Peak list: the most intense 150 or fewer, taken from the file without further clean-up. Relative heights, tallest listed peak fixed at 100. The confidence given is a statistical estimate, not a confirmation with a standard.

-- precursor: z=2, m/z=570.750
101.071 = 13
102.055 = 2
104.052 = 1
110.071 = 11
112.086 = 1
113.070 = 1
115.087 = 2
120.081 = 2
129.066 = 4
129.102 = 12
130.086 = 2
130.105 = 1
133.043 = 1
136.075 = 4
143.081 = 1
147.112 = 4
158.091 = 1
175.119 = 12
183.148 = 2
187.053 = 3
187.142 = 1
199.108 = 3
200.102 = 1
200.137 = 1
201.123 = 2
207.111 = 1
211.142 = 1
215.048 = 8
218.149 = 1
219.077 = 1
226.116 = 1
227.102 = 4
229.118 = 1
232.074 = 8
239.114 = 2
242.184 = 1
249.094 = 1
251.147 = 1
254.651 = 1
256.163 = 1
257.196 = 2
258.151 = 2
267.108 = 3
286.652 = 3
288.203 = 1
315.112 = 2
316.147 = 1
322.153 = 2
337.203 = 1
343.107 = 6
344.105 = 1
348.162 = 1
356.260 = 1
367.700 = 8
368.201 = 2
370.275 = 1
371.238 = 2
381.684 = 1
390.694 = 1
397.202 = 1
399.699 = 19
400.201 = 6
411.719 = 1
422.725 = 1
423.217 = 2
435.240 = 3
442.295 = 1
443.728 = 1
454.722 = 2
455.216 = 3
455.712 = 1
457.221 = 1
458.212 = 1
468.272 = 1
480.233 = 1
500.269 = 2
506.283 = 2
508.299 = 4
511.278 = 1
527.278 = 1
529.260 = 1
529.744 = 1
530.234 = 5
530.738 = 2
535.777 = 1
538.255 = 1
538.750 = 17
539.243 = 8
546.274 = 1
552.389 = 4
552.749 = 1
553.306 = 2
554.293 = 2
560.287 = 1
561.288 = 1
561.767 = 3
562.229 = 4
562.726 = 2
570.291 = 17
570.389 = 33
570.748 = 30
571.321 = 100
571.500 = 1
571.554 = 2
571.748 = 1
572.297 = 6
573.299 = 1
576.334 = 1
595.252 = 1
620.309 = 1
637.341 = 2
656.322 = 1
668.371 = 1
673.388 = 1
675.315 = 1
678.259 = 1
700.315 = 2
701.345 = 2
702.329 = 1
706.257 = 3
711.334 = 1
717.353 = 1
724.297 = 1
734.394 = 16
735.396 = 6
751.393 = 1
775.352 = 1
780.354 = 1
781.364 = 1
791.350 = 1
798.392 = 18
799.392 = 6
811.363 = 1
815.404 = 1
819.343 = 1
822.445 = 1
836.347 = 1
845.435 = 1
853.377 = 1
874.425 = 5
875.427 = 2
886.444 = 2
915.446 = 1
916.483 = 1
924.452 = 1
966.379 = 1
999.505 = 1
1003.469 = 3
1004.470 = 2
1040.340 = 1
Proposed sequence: C[Pyro-carbamidomethyl]AQPEHIM[Oxidation]R
Conf.: 75%
Other possibilities: none of these 25%
Fragment ions:
  570.748 precursor(2+)
  399.699 y6(2+)
  798.392 y6
  538.750 precursor-64(2+)
  734.394 y6-64
  101.071 immonium Q
  175.119 y1
  110.071 immonium H
  215.048 b2
  367.700 y6-64(2+)
  343.107 b3
  799.392 y6+i
  735.396 y6-64+i
  400.201 y6(2+)+i
  508.299 y4-64
  187.053 a2
  455.216 y7-17(2+)
  435.240 y3
  286.652 y4(2+)
  706.257 b6
  371.238 y3-64
  637.341 y5-64
  701.345 y5
  322.153 y2
  368.201 y6-64(2+)+i
  315.112 a3
  102.055 immonium E
  454.722 y7-18(2+)
  819.343 b7
  781.364 y6-17
  791.350 a7
  390.694 y6-18(2+)
  104.052 immonium M
  254.651 y4-64(2+)
  112.086 immonium R-17
  966.379 b8
  158.091 y1-17

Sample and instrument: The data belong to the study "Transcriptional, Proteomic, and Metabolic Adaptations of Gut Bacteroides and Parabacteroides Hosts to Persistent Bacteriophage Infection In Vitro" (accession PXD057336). Protease: trypsin. Precursors were fragmented using HCD; instrument: Orbitrap Exploris 480.